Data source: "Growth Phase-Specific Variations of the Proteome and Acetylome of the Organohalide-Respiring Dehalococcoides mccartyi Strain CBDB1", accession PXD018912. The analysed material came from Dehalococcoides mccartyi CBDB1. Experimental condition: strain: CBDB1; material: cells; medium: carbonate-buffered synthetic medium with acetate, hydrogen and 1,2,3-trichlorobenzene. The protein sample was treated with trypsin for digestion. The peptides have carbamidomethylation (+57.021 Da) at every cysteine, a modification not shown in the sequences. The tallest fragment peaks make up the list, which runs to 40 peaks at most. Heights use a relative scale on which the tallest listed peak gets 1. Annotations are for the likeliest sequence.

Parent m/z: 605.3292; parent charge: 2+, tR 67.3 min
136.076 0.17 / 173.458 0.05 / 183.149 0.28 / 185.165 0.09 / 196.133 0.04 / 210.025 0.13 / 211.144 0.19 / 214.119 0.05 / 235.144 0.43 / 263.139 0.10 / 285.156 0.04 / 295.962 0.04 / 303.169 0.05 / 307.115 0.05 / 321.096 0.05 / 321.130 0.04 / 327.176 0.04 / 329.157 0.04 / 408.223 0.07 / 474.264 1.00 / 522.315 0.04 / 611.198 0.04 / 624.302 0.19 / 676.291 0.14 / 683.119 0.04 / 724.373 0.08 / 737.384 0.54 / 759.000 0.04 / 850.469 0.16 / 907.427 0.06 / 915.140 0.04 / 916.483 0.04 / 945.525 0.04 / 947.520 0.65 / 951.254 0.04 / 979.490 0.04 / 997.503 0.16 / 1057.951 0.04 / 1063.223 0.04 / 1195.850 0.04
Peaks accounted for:
136.076	immonium Y
183.149	int(PI-CO)
211.144	int(PI)
235.144	a2
263.139	b2
408.223	y4
474.264	y9^2
624.302	y6
737.384	y7
850.469	y8
916.483	b9
947.520	y9
Ranking:
1. YVPIITDGGFK	0.99
Chemical formula: C58H88N12O16
Theoretical neutral mass: 1208.6441 Da
Error: -0.2 ppm
Share of listed intensity explained: 71%
Cleavages seen: 6 of 10
Measured neutral mass: 1208.644 Da
Residues the ladder does not order: Y1-V2, T6-D7, F10-K11